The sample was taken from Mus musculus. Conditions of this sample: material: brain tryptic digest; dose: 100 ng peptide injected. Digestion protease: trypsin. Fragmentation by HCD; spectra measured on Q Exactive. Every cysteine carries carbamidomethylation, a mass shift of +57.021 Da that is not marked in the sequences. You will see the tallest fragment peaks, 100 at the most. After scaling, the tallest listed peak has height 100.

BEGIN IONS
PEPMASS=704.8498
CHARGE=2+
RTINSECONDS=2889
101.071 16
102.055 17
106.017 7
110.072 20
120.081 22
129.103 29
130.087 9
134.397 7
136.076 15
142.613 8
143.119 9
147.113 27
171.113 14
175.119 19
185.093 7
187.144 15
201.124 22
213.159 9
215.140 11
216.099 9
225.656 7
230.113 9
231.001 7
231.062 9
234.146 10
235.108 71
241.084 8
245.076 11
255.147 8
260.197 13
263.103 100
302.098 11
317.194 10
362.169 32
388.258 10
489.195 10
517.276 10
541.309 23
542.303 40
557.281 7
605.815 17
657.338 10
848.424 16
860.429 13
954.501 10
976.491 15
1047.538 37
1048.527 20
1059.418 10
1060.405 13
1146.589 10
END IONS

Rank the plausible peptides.
DFVAQNNTMQIK (near certain)

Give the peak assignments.
* 101.071 = immonium Q
* 120.081 = immonium F
* 129.103 = y1-H2O
* 130.087 = y1-NH3
* 143.119 = internal-VA-CO
* 147.113 = y1
* 171.113 = internal-VA
* 216.099 = internal-NT
* 235.108 = a2
* 260.197 = y2
* 263.103 = b2
* 362.169 = b3
* 388.258 = y3
* 848.424 = y7
* 976.491 = y8
* 1047.538 = y9
* 1146.589 = y10

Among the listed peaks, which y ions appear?
y1, y2, y3, y7, y8, y9 and y10.

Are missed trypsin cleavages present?
No missed cleavages.

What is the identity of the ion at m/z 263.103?
m/z 263.103 represents b2, namely the first 2 residues (DF), charge 1+.

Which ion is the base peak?
m/z 263.103 is due to b2, that is, the first 2 residues (DF), charge 1+.